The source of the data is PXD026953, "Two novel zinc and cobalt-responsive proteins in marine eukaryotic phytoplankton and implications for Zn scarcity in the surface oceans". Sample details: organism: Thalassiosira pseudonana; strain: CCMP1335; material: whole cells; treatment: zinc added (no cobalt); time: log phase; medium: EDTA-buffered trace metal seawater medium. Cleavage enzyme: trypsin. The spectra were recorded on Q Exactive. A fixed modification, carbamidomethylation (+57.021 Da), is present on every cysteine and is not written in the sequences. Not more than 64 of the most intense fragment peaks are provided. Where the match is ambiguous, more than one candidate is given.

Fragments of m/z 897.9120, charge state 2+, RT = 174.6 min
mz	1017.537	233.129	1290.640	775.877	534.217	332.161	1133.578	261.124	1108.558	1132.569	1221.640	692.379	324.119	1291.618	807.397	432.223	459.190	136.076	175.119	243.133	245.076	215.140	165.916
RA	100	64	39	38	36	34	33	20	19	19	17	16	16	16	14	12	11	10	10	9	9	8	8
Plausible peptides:
1. EDPYGTDPIDFLQER: secure, 99%
Modified residues: none | Formula: C79H115N19O29 | Calculated mass: 1793.8108 Da | Explained intensity: 72% | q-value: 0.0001 | Measured neutral mass: 1793.809 Da | Stretches of unproven order: E1-D2, P3-Y4, G5-T6, P8-I9, F11-L12, Q13-E14
Peak labels:
136.076,imm. Y
175.119,y1
233.129,internal PY-CO
245.076,b2
261.124,internal PY
324.119,b3-H2O
432.223,y3
534.217,internal PYGTD
692.379,y5
775.877,y13 2+
807.397,y6
1017.537,y8
1132.569,y9
1290.640,y11